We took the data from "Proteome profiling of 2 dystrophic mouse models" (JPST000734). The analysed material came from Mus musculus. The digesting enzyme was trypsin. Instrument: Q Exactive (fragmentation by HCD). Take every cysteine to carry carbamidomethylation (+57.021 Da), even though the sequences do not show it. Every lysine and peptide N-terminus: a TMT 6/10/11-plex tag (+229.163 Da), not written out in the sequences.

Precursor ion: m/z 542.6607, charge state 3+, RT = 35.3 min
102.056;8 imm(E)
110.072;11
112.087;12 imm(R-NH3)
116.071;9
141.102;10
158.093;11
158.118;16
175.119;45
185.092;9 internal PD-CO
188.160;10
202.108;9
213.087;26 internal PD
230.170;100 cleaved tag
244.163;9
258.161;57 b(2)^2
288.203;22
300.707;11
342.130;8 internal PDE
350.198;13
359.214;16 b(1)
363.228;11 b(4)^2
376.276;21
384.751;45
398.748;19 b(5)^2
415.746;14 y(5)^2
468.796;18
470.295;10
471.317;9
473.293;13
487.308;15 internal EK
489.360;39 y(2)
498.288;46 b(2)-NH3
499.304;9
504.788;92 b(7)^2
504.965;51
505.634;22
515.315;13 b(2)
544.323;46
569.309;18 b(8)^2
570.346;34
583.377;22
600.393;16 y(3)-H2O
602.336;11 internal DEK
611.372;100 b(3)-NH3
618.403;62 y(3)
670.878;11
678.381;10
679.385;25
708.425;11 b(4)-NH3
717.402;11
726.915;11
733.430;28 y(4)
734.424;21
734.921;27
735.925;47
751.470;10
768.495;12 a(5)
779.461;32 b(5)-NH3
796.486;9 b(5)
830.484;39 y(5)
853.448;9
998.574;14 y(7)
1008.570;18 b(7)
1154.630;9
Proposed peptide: Q[+0.9840]RLPAPDEKI
Probability: 0.99
Modifications: deamidation on Q1
Chemical formula: C67[13C]8H126N16[15N]2O21
Theoretical neutral mass: 1624.9554 Da
Cleavages seen: 8 of 9
Neutral mass: 1624.960 Da